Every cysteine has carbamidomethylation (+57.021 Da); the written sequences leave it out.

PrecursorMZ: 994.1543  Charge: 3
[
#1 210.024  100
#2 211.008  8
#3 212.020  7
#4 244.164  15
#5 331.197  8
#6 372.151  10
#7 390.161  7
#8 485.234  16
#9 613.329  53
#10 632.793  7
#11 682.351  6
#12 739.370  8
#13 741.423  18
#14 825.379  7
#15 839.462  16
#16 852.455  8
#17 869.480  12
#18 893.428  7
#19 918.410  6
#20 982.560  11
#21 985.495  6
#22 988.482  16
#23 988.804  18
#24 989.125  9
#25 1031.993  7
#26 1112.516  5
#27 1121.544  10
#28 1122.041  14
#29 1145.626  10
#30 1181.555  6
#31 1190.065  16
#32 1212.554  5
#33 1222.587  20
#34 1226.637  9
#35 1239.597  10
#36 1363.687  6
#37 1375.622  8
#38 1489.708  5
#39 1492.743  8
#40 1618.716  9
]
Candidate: SSQSIVHSNGNTYLEW(diox)YLQKPGQSPK
Match confidence: highly likely
Other possibilities: none in contention
Modified residues: dioxidation on W16 | Theoretical neutral mass: 2979.4363 Da | Intensity explained: 54% | Cleavages seen: 15 of 25 | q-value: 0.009 | Observed mass: 2979.441 Da
What each peak is:
y2	244.16
y3	331.20
b4-H2O	372.15
b4	390.16
b5-H2O	485.23
y6	613.33
y11++	682.35
b7	739.37
y7	741.42
y8-NH3	852.46
y8	869.48
b16++	918.41
y9	982.56
prec-NH3+++	988.48
y19++	1121.54
y19++ 13C	1122.04
y10	1145.63
y20-NH3++	1181.56
y20++	1190.07
b12	1212.55
y21++	1239.60
y11	1363.69
b13	1375.62
y12	1492.74

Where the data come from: The study covers Homo sapiens and Mus musculus. Proteins were proteolysed with trypsin. The experiment used Q Exactive as its mass spectrometer.